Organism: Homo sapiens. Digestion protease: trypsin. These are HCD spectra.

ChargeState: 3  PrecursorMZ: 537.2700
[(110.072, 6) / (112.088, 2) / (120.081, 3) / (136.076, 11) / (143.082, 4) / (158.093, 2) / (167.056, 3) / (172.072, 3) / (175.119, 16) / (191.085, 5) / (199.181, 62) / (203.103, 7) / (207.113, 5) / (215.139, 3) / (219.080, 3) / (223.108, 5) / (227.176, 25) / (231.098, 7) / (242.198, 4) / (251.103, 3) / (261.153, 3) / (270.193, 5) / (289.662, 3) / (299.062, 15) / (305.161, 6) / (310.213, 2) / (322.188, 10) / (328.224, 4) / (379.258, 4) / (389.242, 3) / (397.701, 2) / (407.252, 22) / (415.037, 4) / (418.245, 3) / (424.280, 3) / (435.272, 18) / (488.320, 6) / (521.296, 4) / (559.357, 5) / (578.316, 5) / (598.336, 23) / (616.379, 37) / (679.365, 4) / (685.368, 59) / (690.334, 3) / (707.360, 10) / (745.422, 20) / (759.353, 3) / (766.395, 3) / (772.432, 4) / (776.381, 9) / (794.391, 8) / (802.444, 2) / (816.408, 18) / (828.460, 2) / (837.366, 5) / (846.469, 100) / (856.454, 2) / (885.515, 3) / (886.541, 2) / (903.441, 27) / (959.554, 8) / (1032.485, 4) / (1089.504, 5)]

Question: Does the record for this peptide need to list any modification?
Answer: Modifications to report: none.

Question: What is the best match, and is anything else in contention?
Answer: RIHNGESMSYLFR
Estimated confidence: 0.99

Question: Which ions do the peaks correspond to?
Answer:
175.12  y1
322.19  y2
435.27  y3
598.34  y4
685.37  y5
816.41  y6
903.44  y7
1032.49  y8
1089.50  y9
270.19  b2
407.25  b3
521.30  b4
261.15  b4^2
578.32  b5
289.66  b5^2
707.36  b6
794.39  b7
397.70  b7^2
158.09  y1-NH3
305.16  y2-NH3
418.25  y3-NH3
389.24  b3-H2O
690.33  b6-NH3
776.38  b7-H2O
242.20  a2
379.26  a3
679.37  a6
766.40  a7
172.07  int NG
191.09  int SM-CO
219.08  int SM
223.11  int SY-CO
251.10  int SY
110.07  imm H
112.09  imm R-NH3
120.08  imm F
136.08  imm Y

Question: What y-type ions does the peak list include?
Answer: y1, y2, y3, y4, y5, y6, y7, y8 and y9.

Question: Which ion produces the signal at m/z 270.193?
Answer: That peak, m/z 270.193, is b2: the first 2 residues (RI), charge 1+.

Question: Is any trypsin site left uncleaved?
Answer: Missed sites: 1, after R1.